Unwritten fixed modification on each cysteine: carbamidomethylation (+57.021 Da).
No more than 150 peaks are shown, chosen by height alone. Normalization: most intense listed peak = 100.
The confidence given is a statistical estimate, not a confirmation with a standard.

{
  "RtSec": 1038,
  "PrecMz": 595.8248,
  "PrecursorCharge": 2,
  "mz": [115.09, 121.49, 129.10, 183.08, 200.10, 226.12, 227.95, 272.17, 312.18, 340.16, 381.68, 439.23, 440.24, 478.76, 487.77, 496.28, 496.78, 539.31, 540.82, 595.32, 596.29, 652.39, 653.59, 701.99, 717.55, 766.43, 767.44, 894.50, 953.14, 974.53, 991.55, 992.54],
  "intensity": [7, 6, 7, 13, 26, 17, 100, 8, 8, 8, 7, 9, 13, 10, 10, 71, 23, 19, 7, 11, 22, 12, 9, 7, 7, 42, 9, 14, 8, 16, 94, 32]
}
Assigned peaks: 183.08 = b2-NH3 | 200.10 = b2 | 226.12 = QP internal | 312.18 = y2 | 340.16 = PQN internal | 439.23 = y7-NH3 2+ | 440.24 = y3 | 487.77 = y8-NH3 2+ | 496.28 = y8 2+ | 496.78 = y8 2+ iso1 | 539.31 = y4 | 652.39 = y5 | 766.43 = y6 | 767.44 = y6 iso1 | 894.50 = y7 | 974.53 = y8-NH3 | 991.55 = y8 | 992.54 = y8 iso1
Likeliest peptide: AQPQNLVQHR - 0.99
Molecular formula: C50H83N19O15; Calculated monoisotopic mass: 1189.6316 Da; Matched intensity: 67%; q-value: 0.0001

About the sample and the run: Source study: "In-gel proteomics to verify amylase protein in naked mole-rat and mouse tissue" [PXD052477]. The study covers Mus musculus and Heterocephalus glaber. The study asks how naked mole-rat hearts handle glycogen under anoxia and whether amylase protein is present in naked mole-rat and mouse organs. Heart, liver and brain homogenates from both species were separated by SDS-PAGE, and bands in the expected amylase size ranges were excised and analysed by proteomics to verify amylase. Proteins were subjected to digestion with trypsin. The spectra come from Orbitrap Exploris 480, and fragmentation was by HCD.